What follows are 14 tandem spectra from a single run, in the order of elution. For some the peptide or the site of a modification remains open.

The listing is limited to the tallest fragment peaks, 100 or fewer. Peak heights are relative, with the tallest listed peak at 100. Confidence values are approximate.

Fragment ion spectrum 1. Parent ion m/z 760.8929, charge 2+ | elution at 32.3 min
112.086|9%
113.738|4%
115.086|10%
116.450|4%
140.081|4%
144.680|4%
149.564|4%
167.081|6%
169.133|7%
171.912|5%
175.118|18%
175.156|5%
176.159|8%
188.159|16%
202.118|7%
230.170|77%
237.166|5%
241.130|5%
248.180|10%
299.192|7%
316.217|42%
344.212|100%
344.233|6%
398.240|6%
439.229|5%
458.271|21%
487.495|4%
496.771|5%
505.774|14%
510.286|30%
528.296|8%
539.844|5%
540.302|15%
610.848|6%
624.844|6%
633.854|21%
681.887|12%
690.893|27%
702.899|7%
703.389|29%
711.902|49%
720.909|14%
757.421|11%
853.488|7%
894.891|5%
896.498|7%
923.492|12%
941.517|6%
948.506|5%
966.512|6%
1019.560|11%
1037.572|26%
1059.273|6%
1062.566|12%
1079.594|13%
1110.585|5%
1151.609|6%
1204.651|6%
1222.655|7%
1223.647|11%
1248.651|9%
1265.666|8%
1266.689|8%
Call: (+229.16)-NPS(+79.97)PTTRPVSR
Conf.: 70%
Other possibilities: (+229.16)-NPSPT(+79.97)TRPVSR [10%]; (+229.16)-NPSPTT(+79.97)RPVSR [5%]
Annotation (first sequence): imm(R-NH3) (112.086), y1 (175.118), cleaved tag (230.170), a1 (316.217), b1 (344.212), y4 (458.271), b3-H3PO4 (510.286), y10-H3PO4++ (540.302), b10-H3PO4++ (624.844), prec-H3PO4++ (711.902), y8-NH3 (896.498), y10-H3PO4 (1079.594)

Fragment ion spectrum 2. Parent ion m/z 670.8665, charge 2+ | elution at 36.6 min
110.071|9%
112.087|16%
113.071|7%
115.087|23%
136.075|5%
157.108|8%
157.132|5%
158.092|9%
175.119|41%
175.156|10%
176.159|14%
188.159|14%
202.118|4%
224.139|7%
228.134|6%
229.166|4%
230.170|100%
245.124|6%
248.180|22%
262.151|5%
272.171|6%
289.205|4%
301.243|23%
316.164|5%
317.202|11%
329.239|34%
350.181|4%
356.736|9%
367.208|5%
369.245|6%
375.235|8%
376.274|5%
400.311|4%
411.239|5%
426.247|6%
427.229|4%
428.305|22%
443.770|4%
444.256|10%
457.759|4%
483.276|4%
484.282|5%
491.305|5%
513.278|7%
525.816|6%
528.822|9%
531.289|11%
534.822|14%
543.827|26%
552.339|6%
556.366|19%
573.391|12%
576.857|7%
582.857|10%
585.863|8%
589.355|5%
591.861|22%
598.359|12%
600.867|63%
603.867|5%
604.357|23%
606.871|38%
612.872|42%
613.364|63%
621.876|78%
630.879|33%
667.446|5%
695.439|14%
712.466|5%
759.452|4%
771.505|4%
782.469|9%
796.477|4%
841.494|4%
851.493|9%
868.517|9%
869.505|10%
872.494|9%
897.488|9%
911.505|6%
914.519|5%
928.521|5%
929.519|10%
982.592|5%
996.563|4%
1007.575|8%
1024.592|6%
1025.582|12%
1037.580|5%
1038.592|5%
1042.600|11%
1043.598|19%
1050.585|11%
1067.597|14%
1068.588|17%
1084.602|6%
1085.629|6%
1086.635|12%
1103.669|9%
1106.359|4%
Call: (+229.16)-VVQRSS(+79.97)LSR
Conf.: 90%
Annotation: imm(R-NH3) (112.087), y1-H2O (157.108), y1-NH3 (158.092), y1 (175.119), cleaved tag (230.170), y2-NH3 (245.124), y2 (262.151), a1 (301.243), b1 (329.239), b4++ (356.736), y3 (375.235), a2 (400.311), b2 (428.305), y4-H3PO4 (444.256), y8-H3PO4++ (457.759), b7-H3PO4++ (491.305), y5-H3PO4 (531.289), b8-H3PO4++ (534.822), b3 (556.366), prec-H3PO4++ (621.876), b4-NH3 (695.439), b4 (712.466), b5-NH3 (782.469), b6-H3PO4 (868.517), y8-H3PO4 (914.519)

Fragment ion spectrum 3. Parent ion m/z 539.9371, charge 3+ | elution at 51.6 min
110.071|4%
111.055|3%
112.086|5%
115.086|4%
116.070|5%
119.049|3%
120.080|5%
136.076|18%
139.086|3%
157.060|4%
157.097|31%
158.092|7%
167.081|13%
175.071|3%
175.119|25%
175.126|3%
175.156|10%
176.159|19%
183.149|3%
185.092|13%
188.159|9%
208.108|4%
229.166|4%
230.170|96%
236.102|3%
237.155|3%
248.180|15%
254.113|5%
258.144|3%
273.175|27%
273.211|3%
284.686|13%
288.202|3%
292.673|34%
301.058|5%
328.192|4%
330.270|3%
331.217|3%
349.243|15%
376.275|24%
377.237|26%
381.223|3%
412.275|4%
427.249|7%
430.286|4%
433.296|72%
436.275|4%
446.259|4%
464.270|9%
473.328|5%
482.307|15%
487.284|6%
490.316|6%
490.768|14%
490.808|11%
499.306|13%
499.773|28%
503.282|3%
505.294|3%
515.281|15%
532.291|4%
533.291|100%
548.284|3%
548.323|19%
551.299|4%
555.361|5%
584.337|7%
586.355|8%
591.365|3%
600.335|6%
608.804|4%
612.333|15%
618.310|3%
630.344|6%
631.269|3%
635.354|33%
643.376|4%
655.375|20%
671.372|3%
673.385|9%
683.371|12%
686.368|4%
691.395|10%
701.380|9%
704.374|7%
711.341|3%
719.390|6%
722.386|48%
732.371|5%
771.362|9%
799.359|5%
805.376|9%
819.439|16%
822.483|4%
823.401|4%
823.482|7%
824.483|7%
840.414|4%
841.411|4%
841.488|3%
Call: (+229.16)-FSS(+79.97)PAPSSDGK(+229.16)
Conf.: 98%
Annotation: imm(F) (120.080), cleaved tag (230.170), a1 (349.243), y1 (376.275), b1 (377.237), y2 (433.296), a2 (436.275), b2-H2O (446.259), b2 (464.270), b3-H3PO4 (533.291), y3 (548.323), b4-H3PO4 (630.344), b3 (631.269), y4 (635.354), b5-H3PO4 (701.380), y5-H2O (704.374), y5 (722.386), a5 (771.362), b5 (799.359), y6 (819.439)

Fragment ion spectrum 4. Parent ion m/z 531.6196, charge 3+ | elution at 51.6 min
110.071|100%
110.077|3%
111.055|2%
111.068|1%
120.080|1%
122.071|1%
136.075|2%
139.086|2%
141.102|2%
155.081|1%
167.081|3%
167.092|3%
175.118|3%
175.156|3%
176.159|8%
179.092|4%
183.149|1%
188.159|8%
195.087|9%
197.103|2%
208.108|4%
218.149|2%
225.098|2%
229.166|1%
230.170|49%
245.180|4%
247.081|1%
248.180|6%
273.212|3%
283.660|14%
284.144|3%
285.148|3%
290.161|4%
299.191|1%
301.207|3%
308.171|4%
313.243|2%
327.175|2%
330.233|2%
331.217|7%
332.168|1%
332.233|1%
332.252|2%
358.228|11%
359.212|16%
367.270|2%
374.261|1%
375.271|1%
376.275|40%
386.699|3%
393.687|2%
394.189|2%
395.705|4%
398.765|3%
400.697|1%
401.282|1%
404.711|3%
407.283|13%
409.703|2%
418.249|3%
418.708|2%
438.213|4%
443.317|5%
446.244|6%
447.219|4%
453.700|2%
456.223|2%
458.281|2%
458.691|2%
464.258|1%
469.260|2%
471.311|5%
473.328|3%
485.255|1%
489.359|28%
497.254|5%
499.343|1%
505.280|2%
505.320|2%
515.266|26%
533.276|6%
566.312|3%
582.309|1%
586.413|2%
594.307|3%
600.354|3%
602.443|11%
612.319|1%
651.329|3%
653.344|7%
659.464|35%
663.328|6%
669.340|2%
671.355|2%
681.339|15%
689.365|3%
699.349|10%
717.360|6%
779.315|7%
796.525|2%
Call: (+229.16)-ESS(+79.97)PSHGLLK(+229.16)
Conf.: 50%
Other possibilities: (+229.16)-ESSPS(+79.97)HGLLK(+229.16) [50%]
Annotation (first sequence): imm(H) (110.071), int HG-CO (167.092), int HG (195.087), int SH-CO (197.103), int SH (225.098), cleaved tag (230.170), y2++ (245.180), int HGL (308.171), y4++ (330.233), a1 (331.217), b1 (359.212), y1 (376.275), y5++ (398.765), a2 (418.249), b6-H3PO4++ (418.708), b2 (446.244), b7-H3PO4++ (447.219), b6-H2O++ (458.691), y2 (489.359), b3-H3PO4 (515.266), y3 (602.443), b4-H3PO4 (612.319), y4 (659.464), b5-H3PO4 (699.349), b5-H2O (779.315), y5 (796.525)

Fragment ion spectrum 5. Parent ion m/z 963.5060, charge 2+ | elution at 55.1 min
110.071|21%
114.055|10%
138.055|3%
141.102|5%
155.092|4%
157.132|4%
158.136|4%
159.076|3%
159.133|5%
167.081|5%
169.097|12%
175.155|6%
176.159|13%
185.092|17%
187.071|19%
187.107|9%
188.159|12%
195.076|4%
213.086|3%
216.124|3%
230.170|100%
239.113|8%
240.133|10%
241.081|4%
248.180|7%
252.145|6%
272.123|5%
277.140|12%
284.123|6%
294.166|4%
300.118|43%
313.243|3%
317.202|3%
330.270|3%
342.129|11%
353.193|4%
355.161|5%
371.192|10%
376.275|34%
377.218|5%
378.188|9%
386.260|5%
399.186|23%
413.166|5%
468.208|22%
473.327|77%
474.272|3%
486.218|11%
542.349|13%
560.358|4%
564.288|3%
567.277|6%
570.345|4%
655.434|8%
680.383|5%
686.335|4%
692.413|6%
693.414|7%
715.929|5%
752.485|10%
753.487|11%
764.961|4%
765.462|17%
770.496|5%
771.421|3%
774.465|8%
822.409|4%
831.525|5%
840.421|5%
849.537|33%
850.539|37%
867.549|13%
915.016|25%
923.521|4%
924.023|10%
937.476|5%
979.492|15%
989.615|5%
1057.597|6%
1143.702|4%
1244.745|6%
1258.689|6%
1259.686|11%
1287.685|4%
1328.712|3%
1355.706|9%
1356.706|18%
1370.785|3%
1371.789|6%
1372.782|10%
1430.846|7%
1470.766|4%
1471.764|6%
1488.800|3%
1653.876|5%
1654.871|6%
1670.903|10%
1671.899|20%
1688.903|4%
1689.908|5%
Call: (+42.01)-AADVSVTHRPPLS(+79.97)PK(+229.16)
Conf.: 98%
Annotation: imm(H) (110.071), b1 (114.055), b2-H2O (167.081), b2 (185.092), cleaved tag (230.170), a3 (272.123), b3 (300.118), a4 (371.192), y1 (376.275), b4 (399.186), b5-H2O (468.208), y2 (473.327), b5 (486.218), y3-H3PO4 (542.349), b6-H2O (567.277), y4-H3PO4 (655.434), b7 (686.335), y5-H3PO4 (752.485), y12-H3PO4++ (764.961), y6-H3PO4 (849.537), y6-H3PO4 13C (850.539), b9 (979.492), b13-H3PO4 (1355.706)

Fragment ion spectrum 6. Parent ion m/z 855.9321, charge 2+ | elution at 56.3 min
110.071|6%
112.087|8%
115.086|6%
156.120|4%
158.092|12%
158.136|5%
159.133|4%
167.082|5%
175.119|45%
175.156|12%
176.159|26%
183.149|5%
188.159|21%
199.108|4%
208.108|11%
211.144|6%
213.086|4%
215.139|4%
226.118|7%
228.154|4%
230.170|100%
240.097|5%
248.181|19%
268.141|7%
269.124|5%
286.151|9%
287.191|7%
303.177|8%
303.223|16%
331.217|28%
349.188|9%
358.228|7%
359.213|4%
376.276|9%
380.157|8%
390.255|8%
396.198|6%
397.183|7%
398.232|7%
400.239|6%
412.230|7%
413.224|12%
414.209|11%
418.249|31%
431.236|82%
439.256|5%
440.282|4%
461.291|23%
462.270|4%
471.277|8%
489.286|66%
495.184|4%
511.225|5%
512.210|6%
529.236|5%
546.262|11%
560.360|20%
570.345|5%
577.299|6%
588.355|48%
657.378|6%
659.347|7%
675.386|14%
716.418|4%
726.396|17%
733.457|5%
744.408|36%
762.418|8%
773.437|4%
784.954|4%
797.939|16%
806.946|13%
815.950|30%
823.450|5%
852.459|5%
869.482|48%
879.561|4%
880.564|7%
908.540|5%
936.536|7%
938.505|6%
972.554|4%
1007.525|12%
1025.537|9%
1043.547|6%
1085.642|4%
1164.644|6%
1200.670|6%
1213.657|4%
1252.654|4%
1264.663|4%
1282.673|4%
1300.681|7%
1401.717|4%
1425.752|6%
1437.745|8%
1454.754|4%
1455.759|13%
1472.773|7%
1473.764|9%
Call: (+229.16)-TSAVSS(+79.97)PLLDQQR
Conf.: 99%
Annotation: imm(R-NH3) (112.087), y1-NH3 (158.092), y1 (175.119), int PL-CO (183.149), int PL (211.144), cleaved tag (230.170), y2-NH3 (286.151), y2 (303.177), a1 (303.223), b1 (331.217), a2 (390.255), b2-H2O (400.239), y3-H2O (413.224), y3-NH3 (414.209), b2 (418.249), y3 (431.236), int PLLD (439.256), a3 (461.291), b3-H2O (471.277), b3 (489.286), y4-NH3 (529.236), y4 (546.262), a4 (560.360), b4-H2O (570.345), b4 (588.355), b5-H2O (657.378), y5 (659.347), b5 (675.386), b6-H3PO4 (744.408), prec-H3PO4++ (806.946), y7-NH3 (852.459), y7 (869.482), y8-H3PO4 (938.505), y9-H3PO4 (1025.537), y12-H3PO4 (1282.673)

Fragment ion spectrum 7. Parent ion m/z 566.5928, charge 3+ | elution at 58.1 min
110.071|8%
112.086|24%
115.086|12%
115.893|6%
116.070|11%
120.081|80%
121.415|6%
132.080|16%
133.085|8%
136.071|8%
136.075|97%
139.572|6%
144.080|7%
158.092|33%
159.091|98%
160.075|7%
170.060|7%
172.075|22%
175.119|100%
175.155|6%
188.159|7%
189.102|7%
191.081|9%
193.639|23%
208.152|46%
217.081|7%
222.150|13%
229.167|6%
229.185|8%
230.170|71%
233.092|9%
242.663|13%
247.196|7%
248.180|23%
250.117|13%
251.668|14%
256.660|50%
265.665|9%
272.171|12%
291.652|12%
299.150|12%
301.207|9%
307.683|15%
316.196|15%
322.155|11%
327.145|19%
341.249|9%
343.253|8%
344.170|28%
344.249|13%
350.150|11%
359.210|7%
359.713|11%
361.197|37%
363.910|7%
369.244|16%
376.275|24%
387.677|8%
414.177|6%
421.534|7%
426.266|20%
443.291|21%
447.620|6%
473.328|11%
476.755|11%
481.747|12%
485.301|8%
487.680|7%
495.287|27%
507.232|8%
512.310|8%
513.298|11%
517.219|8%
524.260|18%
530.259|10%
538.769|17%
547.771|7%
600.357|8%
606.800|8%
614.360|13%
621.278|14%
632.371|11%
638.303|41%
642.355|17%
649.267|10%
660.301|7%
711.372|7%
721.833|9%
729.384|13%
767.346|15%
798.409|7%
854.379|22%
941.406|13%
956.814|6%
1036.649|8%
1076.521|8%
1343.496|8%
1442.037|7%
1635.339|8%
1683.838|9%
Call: (+229.16)-RGS(+79.97)FSSENYWR
Conf.: 90%
Other possibilities: (+229.16)-RGSFS(+79.97)SENYWR [10%]
Annotation (first sequence): imm(R-NH3) (112.086), imm(F) (120.081), imm(Y) (136.075), y1-NH3 (158.092), imm(W) (159.091), y1 (175.119), b1++ (193.639), int SE (217.081), b2++ (222.150), cleaved tag (230.170), b3-H3PO4++ (256.660), int YW-CO (322.155), y2-NH3 (344.170), int YW (350.150), y2 (361.197), b2-NH3 (426.266), b2 (443.291), b7-H3PO4++ (481.747), y3-NH3 (507.232), b3-H3PO4 (512.310), y3 (524.260), b8-H3PO4++ (538.769), y4-NH3 (621.278), y4 (638.303), y5 (767.346), y6 (854.379), y7 (941.406), b8-H3PO4 (1076.521)

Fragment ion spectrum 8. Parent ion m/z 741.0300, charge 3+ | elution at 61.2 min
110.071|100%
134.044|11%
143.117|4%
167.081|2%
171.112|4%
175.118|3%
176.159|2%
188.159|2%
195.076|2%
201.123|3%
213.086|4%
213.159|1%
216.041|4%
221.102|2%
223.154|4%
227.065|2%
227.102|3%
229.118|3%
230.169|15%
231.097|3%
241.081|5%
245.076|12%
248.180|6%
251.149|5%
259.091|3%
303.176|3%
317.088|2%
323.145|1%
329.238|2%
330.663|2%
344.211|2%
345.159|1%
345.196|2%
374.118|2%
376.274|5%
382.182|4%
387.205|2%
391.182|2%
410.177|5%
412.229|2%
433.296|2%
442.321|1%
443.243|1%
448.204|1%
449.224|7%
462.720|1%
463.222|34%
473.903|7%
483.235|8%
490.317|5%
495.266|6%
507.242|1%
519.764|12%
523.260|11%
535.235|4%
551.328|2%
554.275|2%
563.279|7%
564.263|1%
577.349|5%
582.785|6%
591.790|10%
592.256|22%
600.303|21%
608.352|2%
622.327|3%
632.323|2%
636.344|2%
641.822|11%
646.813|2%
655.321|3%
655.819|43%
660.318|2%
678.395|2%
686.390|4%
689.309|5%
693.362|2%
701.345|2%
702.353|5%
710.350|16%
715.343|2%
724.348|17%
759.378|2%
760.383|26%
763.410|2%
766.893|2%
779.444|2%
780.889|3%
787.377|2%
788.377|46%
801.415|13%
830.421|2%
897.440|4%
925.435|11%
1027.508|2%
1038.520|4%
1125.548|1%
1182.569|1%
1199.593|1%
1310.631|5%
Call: (+229.16)-VLEDDPEATY(+79.97)TTSGGK(+229.16)
Conf.: 85%
Annotation: imm(Y(ph)) (216.041), cleaved tag (230.169), b1 (329.238), y1 (376.274), y2 (433.296), b2 (442.321), y3 (490.317), y4 (577.349), y5 (678.395), b4 (686.390), y6 (779.444), b5 (801.415), b7 (1027.508), b9 (1199.593)

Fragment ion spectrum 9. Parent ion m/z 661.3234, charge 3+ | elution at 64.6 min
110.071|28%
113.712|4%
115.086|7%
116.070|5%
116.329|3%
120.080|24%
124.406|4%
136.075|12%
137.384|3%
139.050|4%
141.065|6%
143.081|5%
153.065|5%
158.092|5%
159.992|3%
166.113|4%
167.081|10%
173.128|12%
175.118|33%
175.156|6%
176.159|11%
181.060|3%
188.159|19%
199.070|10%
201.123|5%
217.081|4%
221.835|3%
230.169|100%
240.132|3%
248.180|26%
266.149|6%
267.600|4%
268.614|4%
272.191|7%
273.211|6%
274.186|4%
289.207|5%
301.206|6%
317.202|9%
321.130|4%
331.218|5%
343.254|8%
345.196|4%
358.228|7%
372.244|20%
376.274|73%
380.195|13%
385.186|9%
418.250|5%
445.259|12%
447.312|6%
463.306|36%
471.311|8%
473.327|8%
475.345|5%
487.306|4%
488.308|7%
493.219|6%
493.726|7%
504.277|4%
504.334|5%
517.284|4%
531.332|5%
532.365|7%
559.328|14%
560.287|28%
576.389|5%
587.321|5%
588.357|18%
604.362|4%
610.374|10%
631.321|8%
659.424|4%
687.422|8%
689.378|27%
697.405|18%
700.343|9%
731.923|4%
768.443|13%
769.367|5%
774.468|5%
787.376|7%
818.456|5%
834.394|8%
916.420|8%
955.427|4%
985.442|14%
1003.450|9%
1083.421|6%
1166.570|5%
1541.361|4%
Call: (+229.16)-TNDAS(+79.97)SESIASFSK(+229.16)
Conf.: 65%
Other possibilities: (+229.16)-TNDASS(+79.97)ESIASFSK(+229.16) [25%]
Annotation (first sequence): imm(F) (120.080), cleaved tag (230.169), b1 (331.218), y1 (376.274), b2 (445.259), y2 (463.306), b3 (560.287), y3 (610.374), b4 (631.321), y4 (697.405), b5-H3PO4 (700.343), y5 (768.443), b6-H3PO4 (787.376), b7-H3PO4 (916.420), b8-H3PO4 (1003.450), b8-H2O (1083.421)

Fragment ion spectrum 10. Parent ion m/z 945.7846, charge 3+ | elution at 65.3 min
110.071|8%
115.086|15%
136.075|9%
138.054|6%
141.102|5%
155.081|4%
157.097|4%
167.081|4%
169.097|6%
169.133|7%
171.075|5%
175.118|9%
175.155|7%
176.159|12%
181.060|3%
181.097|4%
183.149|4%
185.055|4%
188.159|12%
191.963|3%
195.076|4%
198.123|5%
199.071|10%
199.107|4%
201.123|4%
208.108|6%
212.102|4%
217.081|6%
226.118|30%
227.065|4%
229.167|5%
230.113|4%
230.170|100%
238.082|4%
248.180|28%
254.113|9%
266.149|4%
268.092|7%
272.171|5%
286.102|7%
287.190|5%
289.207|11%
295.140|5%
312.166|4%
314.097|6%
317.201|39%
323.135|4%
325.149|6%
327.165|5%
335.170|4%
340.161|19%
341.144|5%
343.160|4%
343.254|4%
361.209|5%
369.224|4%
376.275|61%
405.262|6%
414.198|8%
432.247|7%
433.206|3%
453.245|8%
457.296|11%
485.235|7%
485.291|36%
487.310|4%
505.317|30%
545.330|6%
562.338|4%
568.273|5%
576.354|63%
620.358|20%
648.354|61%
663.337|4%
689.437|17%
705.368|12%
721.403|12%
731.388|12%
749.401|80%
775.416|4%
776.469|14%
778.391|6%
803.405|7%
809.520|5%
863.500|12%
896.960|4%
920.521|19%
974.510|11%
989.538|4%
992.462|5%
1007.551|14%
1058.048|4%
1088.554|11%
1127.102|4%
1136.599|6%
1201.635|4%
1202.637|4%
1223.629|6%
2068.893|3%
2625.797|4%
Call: (+229.16)-SPAYTPQNLDS(+79.97)ESESGSSIAEK(+229.16)
Conf.: 95%
Annotation: imm(Y) (136.075), int PA-CO (141.102), int PA (169.097), int TP-H2O (181.097), int PQ-CO (198.123), int ES-H2O (199.071), int TP (199.107), int SI (201.123), int ES (217.081), int PQ (226.118), cleaved tag (230.170), a1 (289.207), b1 (317.201), int TPQ (327.165), int PQN (340.161), int NLD (343.160), y1 (376.275), int PAYT (433.206), int PQNL (453.245), a3 (457.296), b3 (485.291), y2-H2O (487.310), y2 (505.317), int PQNLD (568.273), y3 (576.354), a4 (620.358), b4 (648.354), y4 (689.437), a5 (721.403), b5-H2O (731.388), b5 (749.401), y5 (776.469), y6 (863.500), y7 (920.521), b7 (974.510), y8-H2O (989.538), y8 (1007.551), b8 (1088.554), y9 (1136.599), b9 (1201.635), b9 13C (1202.637), y10 (1223.629)

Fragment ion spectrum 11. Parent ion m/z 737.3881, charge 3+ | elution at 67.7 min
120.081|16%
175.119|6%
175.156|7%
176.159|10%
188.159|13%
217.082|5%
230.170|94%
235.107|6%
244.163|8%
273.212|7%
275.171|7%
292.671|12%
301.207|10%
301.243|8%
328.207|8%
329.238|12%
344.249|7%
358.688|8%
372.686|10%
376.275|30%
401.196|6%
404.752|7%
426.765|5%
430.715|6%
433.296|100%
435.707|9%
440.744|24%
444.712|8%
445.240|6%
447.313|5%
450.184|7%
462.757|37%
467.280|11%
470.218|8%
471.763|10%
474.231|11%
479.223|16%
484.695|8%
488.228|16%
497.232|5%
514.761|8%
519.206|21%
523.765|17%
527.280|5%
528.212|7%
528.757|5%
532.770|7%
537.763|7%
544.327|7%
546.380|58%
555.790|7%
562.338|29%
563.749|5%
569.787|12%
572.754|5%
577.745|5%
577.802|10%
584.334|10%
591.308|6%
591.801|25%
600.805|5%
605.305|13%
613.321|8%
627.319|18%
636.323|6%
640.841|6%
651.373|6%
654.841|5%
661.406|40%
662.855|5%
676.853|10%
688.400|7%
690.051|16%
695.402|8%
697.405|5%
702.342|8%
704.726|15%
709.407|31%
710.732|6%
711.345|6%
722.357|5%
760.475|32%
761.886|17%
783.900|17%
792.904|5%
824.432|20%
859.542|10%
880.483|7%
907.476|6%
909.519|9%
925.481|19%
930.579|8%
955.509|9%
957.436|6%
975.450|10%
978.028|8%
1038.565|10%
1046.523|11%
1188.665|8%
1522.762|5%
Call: (+229.16)-VTS(+79.97)RGPDEEAVVDLGK(+229.16)
Conf.: 50%
Other possibilities: (+229.16)-VT(+79.97)SRGPDEEAVVDLGK(+229.16) [50%]
Annotation (first sequence): cleaved tag (230.170), a1 (301.243), b4-H3PO4++ (328.207), b1 (329.238), y1 (376.275), y2 (433.296), b7-H3PO4++ (462.757), b8-H3PO4++ (527.280), y3 (546.380), b9-H3PO4++ (591.801), b10-H3PO4++ (627.319), y4 (661.406), b11-H3PO4++ (676.853), prec-H3PO4+++ (704.726), y5 (760.475), b13-H3PO4++ (783.900), y6 (859.542), y7 (930.579), y9 (1188.665)

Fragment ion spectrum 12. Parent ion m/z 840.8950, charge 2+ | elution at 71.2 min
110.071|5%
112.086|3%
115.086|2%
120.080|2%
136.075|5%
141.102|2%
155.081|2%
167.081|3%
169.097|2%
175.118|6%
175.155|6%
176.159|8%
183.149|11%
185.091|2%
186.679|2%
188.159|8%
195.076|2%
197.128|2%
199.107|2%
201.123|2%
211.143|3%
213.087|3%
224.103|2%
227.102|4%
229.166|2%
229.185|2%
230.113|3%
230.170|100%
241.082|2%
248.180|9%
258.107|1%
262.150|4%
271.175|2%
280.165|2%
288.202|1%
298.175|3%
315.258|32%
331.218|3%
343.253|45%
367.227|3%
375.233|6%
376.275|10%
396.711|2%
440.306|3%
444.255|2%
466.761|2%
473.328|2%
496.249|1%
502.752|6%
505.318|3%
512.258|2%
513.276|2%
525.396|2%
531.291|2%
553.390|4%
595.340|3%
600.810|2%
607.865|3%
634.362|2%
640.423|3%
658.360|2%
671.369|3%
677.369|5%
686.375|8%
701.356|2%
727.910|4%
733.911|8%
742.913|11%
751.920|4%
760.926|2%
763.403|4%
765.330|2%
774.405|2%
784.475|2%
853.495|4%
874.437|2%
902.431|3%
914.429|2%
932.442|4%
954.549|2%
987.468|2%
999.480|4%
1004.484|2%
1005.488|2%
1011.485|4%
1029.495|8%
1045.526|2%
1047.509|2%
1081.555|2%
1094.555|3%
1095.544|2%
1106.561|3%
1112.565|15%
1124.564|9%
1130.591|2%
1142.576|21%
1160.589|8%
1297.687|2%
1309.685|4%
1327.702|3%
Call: (+229.16)-LPISSGS(+79.97)TSS(+79.97)SRI
Conf.: 45%
Other possibilities: (+229.16)-LPISSGST(+79.97)SS(+79.97)SRI [15%]; (+229.16)-LPISSGS(+79.97)TS(+79.97)SSRI [15%]; (+229.16)-LPISSGST(+79.97)S(+79.97)SSRI [5%]
Annotation (first sequence): imm(R-NH3) (112.086), cleaved tag (230.170), y2-NH3 (271.175), int PIS-H2O (280.165), y2 (288.202), int PIS (298.175), a1 (315.258), b1 (343.253), y3 (375.233), b2 (440.306), y4-H3PO4 (444.255), a3 (525.396), y5-H3PO4 (531.291), b3 (553.390), b4 (640.423), b6 (784.475), b7-H3PO4 (853.495), b8-H3PO4 (954.549)

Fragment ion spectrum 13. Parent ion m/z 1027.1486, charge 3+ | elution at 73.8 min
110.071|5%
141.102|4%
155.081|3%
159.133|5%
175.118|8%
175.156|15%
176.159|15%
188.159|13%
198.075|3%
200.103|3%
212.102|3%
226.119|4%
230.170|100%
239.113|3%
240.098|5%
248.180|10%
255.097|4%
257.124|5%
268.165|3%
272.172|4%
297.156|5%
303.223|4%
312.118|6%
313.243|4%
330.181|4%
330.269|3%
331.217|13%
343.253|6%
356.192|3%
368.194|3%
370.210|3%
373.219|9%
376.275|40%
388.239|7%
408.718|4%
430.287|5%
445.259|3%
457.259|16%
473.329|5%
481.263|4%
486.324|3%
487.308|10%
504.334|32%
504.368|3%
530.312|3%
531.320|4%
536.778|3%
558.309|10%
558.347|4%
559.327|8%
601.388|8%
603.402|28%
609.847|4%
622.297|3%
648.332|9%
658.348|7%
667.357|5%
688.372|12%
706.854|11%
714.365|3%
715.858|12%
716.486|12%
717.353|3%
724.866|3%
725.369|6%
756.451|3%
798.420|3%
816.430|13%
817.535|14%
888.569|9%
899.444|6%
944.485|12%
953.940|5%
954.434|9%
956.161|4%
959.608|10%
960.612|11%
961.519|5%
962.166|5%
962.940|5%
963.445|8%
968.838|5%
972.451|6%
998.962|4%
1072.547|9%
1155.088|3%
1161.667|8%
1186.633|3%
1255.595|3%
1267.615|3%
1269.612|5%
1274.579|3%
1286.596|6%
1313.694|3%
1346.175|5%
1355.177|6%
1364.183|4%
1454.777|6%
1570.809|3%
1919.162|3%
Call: (+229.16)-TGS(+79.97)TSSK(+229.16)EDDY(+79.97)ESDAATIVQK(+229.16)
Conf.: 70%
Other possibilities: (+229.16)-TGST(+79.97)SSK(+229.16)EDDY(+79.97)ESDAATIVQK(+229.16) [10%]; (+229.16)-TGSTS(+79.97)SK(+229.16)EDDY(+79.97)ESDAATIVQK(+229.16) [5%]
Annotation (first sequence): cleaved tag (230.170), a1 (303.223), b1 (331.217), y1 (376.275), b2 (388.239), b3-H3PO4 (457.259), y2-H2O (486.324), y2-NH3 (487.308), y2 (504.334), b4-H3PO4 (558.309), y3 (603.402), b9-H3PO4++ (667.357), y4 (716.486), b10-H3PO4++ (724.866), y5 (817.535), y6 (888.569), y7 (959.608), y7 13C (960.612), y9 (1161.667)

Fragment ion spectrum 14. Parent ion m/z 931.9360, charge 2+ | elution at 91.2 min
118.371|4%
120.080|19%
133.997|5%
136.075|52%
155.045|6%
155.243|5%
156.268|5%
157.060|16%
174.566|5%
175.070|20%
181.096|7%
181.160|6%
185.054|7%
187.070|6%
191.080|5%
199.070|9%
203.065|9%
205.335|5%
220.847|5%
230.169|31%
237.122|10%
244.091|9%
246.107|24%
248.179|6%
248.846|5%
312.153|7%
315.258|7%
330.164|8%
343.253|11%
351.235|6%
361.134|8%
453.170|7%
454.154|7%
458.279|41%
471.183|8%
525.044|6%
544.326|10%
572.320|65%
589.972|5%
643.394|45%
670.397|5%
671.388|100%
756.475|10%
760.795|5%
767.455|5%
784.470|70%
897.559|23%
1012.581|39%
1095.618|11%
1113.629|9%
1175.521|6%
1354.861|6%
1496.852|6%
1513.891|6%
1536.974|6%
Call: (+229.16)-LDNVLLDTYQDAS(+79.97)S
Conf.: 75%
Other possibilities: (+229.16)-LDNVLLDTYQDASS(+79.97) [20%]
Annotation (first sequence): imm(Y) (136.075), y2-H3PO4 (175.070), int DA (187.070), cleaved tag (230.169), int QD (244.091), y3-H3PO4 (246.107), int LDT-H2O (312.153), a1 (315.258), int LDT (330.164), b1 (343.253), y4-H3PO4 (361.134), b2 (458.279), a3 (544.326), b3 (572.320), a4 (643.394), b4 (671.388), a5 (756.475), b5 (784.470), b6 (897.559), b7 (1012.581), b8-H2O (1095.618), b8 (1113.629)

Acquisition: The sample material stems from Homo sapiens. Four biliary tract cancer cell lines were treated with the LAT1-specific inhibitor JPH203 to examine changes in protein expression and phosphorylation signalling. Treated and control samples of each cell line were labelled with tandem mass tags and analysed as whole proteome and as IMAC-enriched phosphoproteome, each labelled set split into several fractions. Sample details: strain: KKU-213; material: biliary tract cancer cells; extract: IMAC phosphopeptide enrichment. The sample was digested using trypsin. Source instrument: Q Exactive.